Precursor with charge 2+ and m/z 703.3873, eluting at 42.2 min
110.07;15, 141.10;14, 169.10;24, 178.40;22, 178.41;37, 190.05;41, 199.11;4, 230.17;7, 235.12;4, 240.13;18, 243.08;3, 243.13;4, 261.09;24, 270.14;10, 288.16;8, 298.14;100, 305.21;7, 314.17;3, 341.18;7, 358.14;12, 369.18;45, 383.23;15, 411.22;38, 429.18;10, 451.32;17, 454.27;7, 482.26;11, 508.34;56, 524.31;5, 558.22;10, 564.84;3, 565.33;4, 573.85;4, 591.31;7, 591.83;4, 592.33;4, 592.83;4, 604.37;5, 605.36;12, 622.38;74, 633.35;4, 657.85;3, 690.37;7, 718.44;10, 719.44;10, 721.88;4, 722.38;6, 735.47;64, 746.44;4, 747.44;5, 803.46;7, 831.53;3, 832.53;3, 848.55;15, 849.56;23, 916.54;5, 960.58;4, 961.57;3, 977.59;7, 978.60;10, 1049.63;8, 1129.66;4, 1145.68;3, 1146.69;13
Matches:
1) [Acetyl]-M[Oxidation]APAEILNGK[TMTpro] (firm)
Molecular formula: C55[13C]7H105N13[15N]2O19S
Calculated monoisotopic mass: 1404.7607 Da
Mass error: -0.5 ppm
Intensity explained: 63%
Protein's organism: Homo sapiens
Neutral mass: 1404.760 Da
Order not fixed by the main ion series: none
Explained peaks:
| m/z | ion |
|---|---|
| 190.05 | b1+ |
| 240.13 | internal APA |
| 243.08 | b2-H2O+ |
| 261.09 | b2+ |
| 298.14 | internal PAE |
| 305.21 | intact tag |
| 314.17 | internal AEI |
| 358.14 | b3+ |
| 369.18 | internal APAE |
| 411.22 | internal PAEI |
| 429.18 | b4+ |
| 451.32 | y1+ |
| 508.34 | y2+ |
| 524.31 | internal PAEIL |
| 558.22 | b5+ |
| 605.36 | y3-NH3+ |
| 622.38 | y3+ |
| 718.44 | y4-NH3+ |
| 735.47 | y4+ |
| 831.53 | y5-NH3+ |
| 832.53 | y5-NH3+ M+1 |
| 848.55 | y5+ |
| 977.59 | y6+ |
| 1145.68 | y8+ |

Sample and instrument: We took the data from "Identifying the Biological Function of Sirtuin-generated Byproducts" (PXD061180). Source species: Homo sapiens. Sample conditions: strain: HCT116; material: cell lysate; extract: soluble fraction after 48-58 °C heat gradient; multiplexed treatments: water control, O-acetyl-ADP-ribose, ADP-ribose, nicotinamide, NAD, AMP (1 mM each). Enzymatic digestion was performed using trypsin. Measured on Orbitrap Fusion Lumos (HCD).